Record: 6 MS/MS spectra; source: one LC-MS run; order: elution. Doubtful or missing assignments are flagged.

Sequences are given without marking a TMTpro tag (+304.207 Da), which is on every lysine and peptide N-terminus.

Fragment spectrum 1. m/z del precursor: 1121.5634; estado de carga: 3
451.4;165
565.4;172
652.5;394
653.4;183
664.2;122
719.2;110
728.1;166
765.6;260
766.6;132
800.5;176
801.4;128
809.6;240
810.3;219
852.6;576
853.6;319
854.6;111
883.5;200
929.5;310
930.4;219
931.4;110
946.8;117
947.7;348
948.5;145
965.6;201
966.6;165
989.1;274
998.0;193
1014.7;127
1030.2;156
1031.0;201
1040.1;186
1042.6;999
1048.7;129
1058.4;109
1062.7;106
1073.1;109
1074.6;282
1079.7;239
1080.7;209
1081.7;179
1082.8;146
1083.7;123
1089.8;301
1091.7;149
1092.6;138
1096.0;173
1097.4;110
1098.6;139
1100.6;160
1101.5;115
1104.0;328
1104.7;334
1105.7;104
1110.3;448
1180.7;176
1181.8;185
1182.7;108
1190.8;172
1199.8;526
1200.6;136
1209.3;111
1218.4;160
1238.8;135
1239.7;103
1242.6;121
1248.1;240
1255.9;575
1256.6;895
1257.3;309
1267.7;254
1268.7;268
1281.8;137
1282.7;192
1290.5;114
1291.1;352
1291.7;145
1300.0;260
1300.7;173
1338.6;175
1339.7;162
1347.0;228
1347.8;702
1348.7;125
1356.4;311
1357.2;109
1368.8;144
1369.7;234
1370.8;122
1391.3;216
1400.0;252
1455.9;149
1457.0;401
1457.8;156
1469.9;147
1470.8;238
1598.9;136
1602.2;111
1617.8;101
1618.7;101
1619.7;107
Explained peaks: 451.4 -> y1+; 565.4 -> y2+; 652.5 -> y3+; 765.6 -> y4+; 852.6 -> y5+; 965.6 -> y6+; 1079.7 -> y7+; 1180.7 -> y8+; 1267.7 -> y9+; 1368.8 -> y10+; 1469.9 -> y11+; 1281.8 -> y20++; 1455.9 -> b10+; 883.5 -> b12++; 947.7 -> b13++; 998.0 -> b14++; 1048.7 -> b15++; 1199.8 -> b18++; 1255.9 -> b19++; 1300.0 -> b20++; 1356.4 -> b21++; 1400.0 -> b22++; 1457.0 -> b23++; 653.4 -> y3+ isotope; 766.6 -> y4+ isotope; 853.6 -> y5+ isotope
Best hit: HQ[Deamidated]DDEPVNSQYFQTTSTNLSLSNK (uncertain) / HQDDEPVN[Deamidated]SQYFQTTSTNLSLSNK (outside chance) / HQDDEPVNSQ[Deamidated]YFQTTSTNLSLSNK (outside chance)
The peaks do not settle the modification site.

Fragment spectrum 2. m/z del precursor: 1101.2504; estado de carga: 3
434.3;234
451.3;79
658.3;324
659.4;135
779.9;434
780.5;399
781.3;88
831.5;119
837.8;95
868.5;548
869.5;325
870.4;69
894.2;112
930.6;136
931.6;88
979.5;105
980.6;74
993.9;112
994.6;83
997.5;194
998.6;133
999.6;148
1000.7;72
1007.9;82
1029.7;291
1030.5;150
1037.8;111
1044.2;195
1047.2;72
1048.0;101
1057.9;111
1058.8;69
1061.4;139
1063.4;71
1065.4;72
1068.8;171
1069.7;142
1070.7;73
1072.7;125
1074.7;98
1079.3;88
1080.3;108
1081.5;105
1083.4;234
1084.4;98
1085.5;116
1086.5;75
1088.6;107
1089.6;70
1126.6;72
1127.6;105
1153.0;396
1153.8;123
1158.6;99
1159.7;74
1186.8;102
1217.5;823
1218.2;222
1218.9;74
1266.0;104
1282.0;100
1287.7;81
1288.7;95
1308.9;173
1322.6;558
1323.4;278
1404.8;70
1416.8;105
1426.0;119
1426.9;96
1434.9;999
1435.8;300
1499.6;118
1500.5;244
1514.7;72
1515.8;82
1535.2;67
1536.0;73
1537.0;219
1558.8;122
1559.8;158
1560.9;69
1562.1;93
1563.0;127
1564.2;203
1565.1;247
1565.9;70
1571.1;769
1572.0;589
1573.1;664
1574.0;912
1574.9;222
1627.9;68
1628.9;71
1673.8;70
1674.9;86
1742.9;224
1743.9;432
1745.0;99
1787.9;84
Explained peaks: 658.3 -> y5+; 868.5 -> y7+; 997.5 -> y8+; 1126.6 -> y9+; 1558.8 -> y10+; 779.9 -> y10++; 1673.8 -> y11+; 837.8 -> y11++; 894.2 -> y12++; 1072.7 -> y15++; 1186.8 -> y17++; 1434.9 -> y22++; 434.3 -> b1+; 831.5 -> b5+; 930.6 -> b6+; 1029.7 -> b7+; 1158.6 -> b8+; 1287.7 -> b9+; 1416.8 -> b10+; 1515.8 -> b11+; 1628.9 -> b12+; 1743.9 -> b13+; 1088.6 -> b14++; 1153.0 -> b15++; 1217.5 -> b16++; 1322.6 -> b18++; 1500.5 -> b21++; 979.5 -> y8-H2O+; 659.4 -> y5+ isotope; 869.5 -> y7+ isotope; 931.6 -> b6+ isotope; 998.6 -> y8+ isotope; 1030.5 -> b7+ isotope; 1159.7 -> b8+ isotope; 1674.9 -> y11+ isotope; 1745.0 -> b13+ isotope
Best hit: EPTQAVVEEQ[Deamidated]VLDKEEPLPEEQR (probable)

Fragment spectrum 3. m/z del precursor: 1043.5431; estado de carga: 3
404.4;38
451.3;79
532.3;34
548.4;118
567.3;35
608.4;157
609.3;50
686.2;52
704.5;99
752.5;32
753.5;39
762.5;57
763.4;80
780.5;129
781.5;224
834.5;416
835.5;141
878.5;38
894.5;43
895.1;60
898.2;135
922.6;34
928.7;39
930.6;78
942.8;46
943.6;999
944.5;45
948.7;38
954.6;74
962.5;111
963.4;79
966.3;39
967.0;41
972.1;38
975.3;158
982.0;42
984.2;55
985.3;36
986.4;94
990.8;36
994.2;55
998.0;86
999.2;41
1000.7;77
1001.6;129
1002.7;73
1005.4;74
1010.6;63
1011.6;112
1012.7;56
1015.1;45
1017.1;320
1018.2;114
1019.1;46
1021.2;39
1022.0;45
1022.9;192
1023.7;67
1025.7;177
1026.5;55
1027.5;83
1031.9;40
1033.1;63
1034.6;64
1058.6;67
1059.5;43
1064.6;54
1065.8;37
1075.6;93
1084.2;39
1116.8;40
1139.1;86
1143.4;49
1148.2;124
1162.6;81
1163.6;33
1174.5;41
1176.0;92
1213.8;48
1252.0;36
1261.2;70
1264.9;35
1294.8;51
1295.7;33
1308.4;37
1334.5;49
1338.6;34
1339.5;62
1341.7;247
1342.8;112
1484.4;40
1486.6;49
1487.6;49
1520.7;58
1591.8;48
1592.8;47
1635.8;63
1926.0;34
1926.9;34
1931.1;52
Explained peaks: 608.4 -> y6+; 834.5 -> y8+; 962.5 -> y9+; 1075.6 -> y10+; 1162.6 -> y11+; 894.5 -> y17++; 1064.6 -> y21++; 704.5 -> b4+; 930.6 -> b6+; 1001.6 -> b7+; 1341.7 -> b11+; 898.2 -> b15++; 948.7 -> b16++; 984.2 -> b17++; 1084.2 -> b19++; 1148.2 -> b20++; 1261.2 -> b22++; 975.3 -> b17-H2O++; 1139.1 -> b20-H2O++; 548.4 -> a3+; 609.3 -> y6+ isotope; 835.5 -> y8+ isotope; 963.4 -> y9+ isotope; 1002.7 -> b7+ isotope; 1163.6 -> y11+ isotope; 1342.8 -> b11+ isotope
Best hit: ALSQPEAGPGEPDQLTASLQPEPPAPAR (probable)

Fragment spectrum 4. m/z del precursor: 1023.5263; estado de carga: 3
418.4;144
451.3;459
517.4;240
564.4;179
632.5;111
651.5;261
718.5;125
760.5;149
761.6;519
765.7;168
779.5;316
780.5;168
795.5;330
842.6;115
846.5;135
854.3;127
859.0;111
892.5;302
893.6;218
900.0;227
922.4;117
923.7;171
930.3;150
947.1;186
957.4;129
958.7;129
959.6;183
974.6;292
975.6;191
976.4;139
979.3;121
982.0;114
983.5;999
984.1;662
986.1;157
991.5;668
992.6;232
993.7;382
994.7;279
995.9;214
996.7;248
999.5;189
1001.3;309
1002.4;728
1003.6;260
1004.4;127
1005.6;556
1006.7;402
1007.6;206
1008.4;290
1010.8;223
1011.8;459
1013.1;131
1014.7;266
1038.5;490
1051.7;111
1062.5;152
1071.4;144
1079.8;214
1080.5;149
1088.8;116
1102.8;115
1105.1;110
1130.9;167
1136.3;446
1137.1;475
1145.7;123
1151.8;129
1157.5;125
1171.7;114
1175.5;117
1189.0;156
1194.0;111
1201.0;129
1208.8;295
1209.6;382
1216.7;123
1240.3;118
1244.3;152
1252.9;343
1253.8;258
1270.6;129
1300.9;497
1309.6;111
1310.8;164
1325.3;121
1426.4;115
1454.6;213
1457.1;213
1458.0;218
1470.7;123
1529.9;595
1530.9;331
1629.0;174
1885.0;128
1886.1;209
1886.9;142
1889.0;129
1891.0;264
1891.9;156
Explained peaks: 451.3 -> y1+; 564.4 -> y2+; 651.5 -> y3+; 779.5 -> y4+; 892.5 -> y5+; 993.7 -> y6+; 1325.3 -> y20++; 718.5 -> b4+; 846.5 -> b5+; 974.6 -> b6+; 1208.8 -> b8+; 1470.7 -> b10+; 900.0 -> b13++; 1038.5 -> b15++; 1145.7 -> b17++; 1209.6 -> b18++; 1252.9 -> b19++; 1309.6 -> b20++; 1244.3 -> b19-H2O++; 1300.9 -> b20-H2O++; 780.5 -> y4+ isotope; 893.6 -> y5+ isotope; 975.6 -> b6+ isotope; 994.7 -> y6+ isotope
Best hit: DNLAQQSFN[Deamidated]M[Oxidation]EQANYTIQSLK (uncertain) / DNLAQQSFNM[Oxidation]EQ[Deamidated]ANYTIQSLK (outside chance) / DNLAQQ[Deamidated]SFNM[Oxidation]EQANYTIQSLK (outside chance)
The peaks do not settle the modification site.

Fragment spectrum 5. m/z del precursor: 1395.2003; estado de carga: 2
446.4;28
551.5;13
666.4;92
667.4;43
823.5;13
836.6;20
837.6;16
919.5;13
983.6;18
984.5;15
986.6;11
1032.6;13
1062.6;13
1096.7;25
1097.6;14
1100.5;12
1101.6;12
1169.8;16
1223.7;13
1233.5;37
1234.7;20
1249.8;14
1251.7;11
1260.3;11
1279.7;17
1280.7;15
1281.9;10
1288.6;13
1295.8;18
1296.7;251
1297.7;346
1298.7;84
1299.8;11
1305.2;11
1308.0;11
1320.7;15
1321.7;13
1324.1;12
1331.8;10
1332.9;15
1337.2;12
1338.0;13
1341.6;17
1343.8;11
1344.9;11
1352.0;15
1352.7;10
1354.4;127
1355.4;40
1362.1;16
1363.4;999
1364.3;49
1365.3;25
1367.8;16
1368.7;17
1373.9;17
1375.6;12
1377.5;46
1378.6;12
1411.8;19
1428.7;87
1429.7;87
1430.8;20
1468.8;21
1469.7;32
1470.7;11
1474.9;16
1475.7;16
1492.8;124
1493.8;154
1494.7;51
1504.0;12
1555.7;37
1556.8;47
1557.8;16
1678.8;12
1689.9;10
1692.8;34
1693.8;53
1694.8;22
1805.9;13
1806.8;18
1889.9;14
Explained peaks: 446.4 -> y4+; 1296.7 -> y11+; 1468.8 -> y13+; 1555.7 -> y14+; 1692.8 -> y15+; 666.4 -> b3+; 1096.7 -> b7+; 1233.5 -> b8+; 1377.5 -> b10+; 1492.8 -> b11+; 667.4 -> b3+ isotope; 1097.6 -> b7+ isotope; 1234.7 -> b8+ isotope; 1378.6 -> b10+ isotope
Best hit: FVDGLM[Oxidation]IHSGDPVNYYVDTAVR isolated at M+1 (uncertain) / FVDGLM[Oxidation]IHSGDPVN[Deamidated]YYVDTAVR (uncertain)
The extra dalton could be deamidation or an isotope peak.

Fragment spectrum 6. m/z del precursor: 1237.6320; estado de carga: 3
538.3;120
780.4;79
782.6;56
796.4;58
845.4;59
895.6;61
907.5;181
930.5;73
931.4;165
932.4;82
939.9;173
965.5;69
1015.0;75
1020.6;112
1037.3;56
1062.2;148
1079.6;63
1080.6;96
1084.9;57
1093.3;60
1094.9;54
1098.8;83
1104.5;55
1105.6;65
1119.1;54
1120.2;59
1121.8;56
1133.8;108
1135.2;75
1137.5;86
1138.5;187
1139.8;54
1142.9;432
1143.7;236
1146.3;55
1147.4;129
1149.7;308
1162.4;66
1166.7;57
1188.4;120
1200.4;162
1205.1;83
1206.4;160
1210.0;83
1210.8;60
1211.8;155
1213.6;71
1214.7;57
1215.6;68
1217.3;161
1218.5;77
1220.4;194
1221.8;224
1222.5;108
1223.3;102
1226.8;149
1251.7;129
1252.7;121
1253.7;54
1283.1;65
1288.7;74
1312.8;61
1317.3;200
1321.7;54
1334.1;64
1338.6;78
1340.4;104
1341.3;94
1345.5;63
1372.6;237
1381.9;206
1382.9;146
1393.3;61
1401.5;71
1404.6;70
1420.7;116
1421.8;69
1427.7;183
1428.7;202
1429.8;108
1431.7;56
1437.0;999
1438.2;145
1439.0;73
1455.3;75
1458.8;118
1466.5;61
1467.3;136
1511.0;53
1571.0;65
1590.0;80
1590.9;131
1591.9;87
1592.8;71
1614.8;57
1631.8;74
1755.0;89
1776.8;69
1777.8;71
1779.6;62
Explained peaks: 538.3 -> y2+; 780.4 -> y4+; 965.5 -> y6+; 1079.6 -> y7+; 1226.8 -> y8+; 1427.7 -> y10+; 1146.3 -> y18++; 1138.5 -> b7+; 1420.7 -> b10+; 1590.9 -> b12+; 1142.9 -> b18++; 1133.8 -> b18-H2O++; 1428.7 -> y10+ isotope; 1591.9 -> b12+ isotope
Best hit: VITNQYN[Deamidated]NPAGLYSSENISNFNNALESK (outside chance) / VITN[Deamidated]QYNNPAGLYSSENISNFNNALESK (outside chance) / VITNQ[Deamidated]YNNPAGLYSSENISNFNNALESK (outside chance) / VITNQYNN[Deamidated]PAGLYSSENISNFNNALESK (outside chance)
The peaks do not settle the modification site.

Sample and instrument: Organism: Homo sapiens. Proteolysis was carried out with trypsin. Instrument: Orbitrap Fusion Lumos; fragmentation: CID. Fragment tolerance: 0.5 m/z.